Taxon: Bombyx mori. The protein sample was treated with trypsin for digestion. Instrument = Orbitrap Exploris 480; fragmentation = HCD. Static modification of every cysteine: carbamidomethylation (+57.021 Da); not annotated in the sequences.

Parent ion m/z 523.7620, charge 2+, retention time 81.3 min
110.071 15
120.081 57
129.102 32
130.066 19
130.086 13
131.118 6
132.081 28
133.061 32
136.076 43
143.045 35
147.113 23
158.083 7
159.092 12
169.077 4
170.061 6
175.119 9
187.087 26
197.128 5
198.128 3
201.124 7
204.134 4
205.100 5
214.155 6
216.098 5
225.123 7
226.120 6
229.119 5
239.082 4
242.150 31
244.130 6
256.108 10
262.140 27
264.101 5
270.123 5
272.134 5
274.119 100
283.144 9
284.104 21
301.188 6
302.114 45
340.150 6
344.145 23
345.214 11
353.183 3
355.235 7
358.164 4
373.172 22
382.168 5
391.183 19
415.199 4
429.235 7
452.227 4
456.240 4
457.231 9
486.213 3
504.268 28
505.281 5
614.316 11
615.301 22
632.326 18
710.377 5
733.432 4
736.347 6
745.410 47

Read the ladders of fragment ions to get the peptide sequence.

Precursor m/z 523.7620 at 2+ works out to 1045.509 Da neutral mass.

We read the y series from the C-terminus, starting from water plus a proton (19.018):
y1 147.113: +128.095 = K
y2 262.140: +115.027 = D
y3 391.183: +129.043 = E
y4 504.268: +113.085 = L/I
y5 632.326: +128.058 = Q
y6 745.410: +113.084 = L/I
Between the last y ion and the whole peptide (MH+): 301.11 = possibly D + W

b series, reading in from the N-terminus, initial value a proton (1.007):
b2 302.114: +301.107 = possibly D + W
b3 415.199: +113.085 = L/I

Putting the steps together: <301.107>LQLEDK. This is not a full sequence. Any L could be I.

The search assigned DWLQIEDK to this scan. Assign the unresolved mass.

DW accounts for the 301.107 gap (calc. 301.106).
The peptide's calculated mass is 1045.508 Da.

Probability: 99%
Ions assigned: a2 = 274.119; y6 = 745.410; b2 = 302.114; y1-H2O = 129.102; internal-LQ = 242.150; y4 = 504.268; y2 = 262.140; y1 = 147.113; y5-NH3 = 615.301; y3-H2O = 373.172; b2-H2O = 284.104; y3 = 391.183; y5 = 632.326; y1-NH3 = 130.086; imm(W) = 159.092; y5-H2O = 614.316; internal-LQI = 355.235; y2-H2O = 244.130; internal-LQ-CO = 214.155; internal-IED-H2O = 340.150; internal-IED = 358.164; b3 = 415.199